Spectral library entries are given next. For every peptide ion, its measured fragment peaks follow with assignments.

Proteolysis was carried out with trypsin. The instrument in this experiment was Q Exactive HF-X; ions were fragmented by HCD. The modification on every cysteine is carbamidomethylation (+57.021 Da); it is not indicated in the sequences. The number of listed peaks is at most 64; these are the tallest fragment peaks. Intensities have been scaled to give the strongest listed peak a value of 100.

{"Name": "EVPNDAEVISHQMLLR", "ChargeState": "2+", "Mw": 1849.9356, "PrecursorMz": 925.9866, "peaks": {"136.078": 5.9, "147.115": 3.6, "159.093": 3.4, "175.121": [7.1, "y1"], "187.074": 6.3, "201.126": [12.9, "a2"], "204.137": 7.5, "212.106": [5.3, "int PN"], "213.163": [3.3, "int VI"], "229.122": [11.5, "b2"], "235.111": 4.8, "251.105": 3.5, "279.101": 5.3, "300.159": 3.9, "327.134": [15.6, "int PND"], "344.152": 4.0, "350.139": 7.1, "367.203": 6.2, "398.173": [7.5, "int PNDA"], "415.188": 11.9, "465.168": 4.8, "468.254": 3.3, "527.217": [13.7, "int PNDAE"], "532.335": [3.6, "y4"], "536.206": 6.1, "550.258": 3.0, "551.263": 3.9, "569.301": 5.5, "578.253": 4.0, "579.256": 4.1, "608.274": [3.5, "b6-18"], "626.286": [9.6, "b6"], "648.869": [4.4, "y11(2+)"], "649.275": 3.3, "650.294": 3.6, "660.397": [5.9, "y5"], "684.325": 3.2, "706.386": [3.4, "y12(2+)"], "739.374": 3.7, "755.354": 4.7, "756.372": 5.7, "763.405": [3.2, "y13(2+)"], "797.456": [7.6, "y6"], "802.924": [3.1, "y14-18(2+)"], "803.419": [6.9, "y14-17(2+)"], "811.931": [100.0, "y14(2+)"], "884.493": [22.6, "y7"], "885.436": 7.3, "886.412": 4.6, "916.984": [10.8, "precursor-18(2+)"], "997.581": [19.8, "y8"], "1013.453": 6.3, "1014.458": 12.1, "1096.642": [12.3, "y9"], "1199.538": 5.4, "1200.540": 15.7, "1201.543": 19.8, "1225.689": [8.7, "y10"], "1271.577": 10.1, "1272.579": 14.0, "1296.727": [5.4, "y11"], "1435.650": 5.0, "1550.681": 4.8, "1622.851": [4.7, "y14"]}}
Probability: 99%

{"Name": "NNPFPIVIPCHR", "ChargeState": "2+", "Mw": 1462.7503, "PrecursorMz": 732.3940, "peaks": {"104.055": 15.9, "120.083": [14.1, "immonium F"], "129.104": 6.0, "159.115": 11.0, "172.118": 9.7, "175.123": [11.9, "y1"], "183.152": 8.6, "184.074": 5.5, "185.095": 5.6, "187.110": 11.7, "211.147": 7.0, "212.070": [8.3, "b2-17"], "213.091": 6.7, "214.122": 17.7, "217.139": 78.9, "229.096": [31.0, "b2"], "229.122": 8.6, "232.143": 12.9, "245.080": 22.0, "245.134": 29.6, "309.123": [8.2, "b3-17"], "310.216": [9.1, "int PIV"], "326.150": [23.7, "b3"], "331.143": 7.3, "344.150": 16.1, "345.230": 6.8, "358.165": 10.2, "360.163": 34.7, "371.208": 7.1, "428.198": 6.3, "445.226": 10.7, "456.193": [11.3, "b4-17"], "461.211": 8.5, "476.271": 10.0, "484.295": 20.5, "489.208": 18.1, "496.286": [25.9, "y8(2+)"], "560.283": 6.5, "569.269": [32.9, "y4"], "632.365": 30.6, "682.357": [14.7, "y5"], "689.354": 6.7, "690.351": 6.8, "747.392": 15.9, "779.379": 5.8, "781.423": [17.8, "y6"], "788.422": 7.4, "789.422": 9.7, "818.429": 12.8, "875.452": 85.6, "878.446": 7.2, "894.511": [6.5, "y7"], "974.523": 24.8, "991.563": [100.0, "y8"], "1002.529": 6.5, "1003.520": 9.2, "1103.563": 10.6, "1134.562": 5.1, "1135.561": 10.6, "1136.560": 15.6, "1138.628": [8.0, "y9"], "1201.591": 5.7, "1218.594": 21.9, "1235.690": [10.1, "y10"]}}
Probability: 99%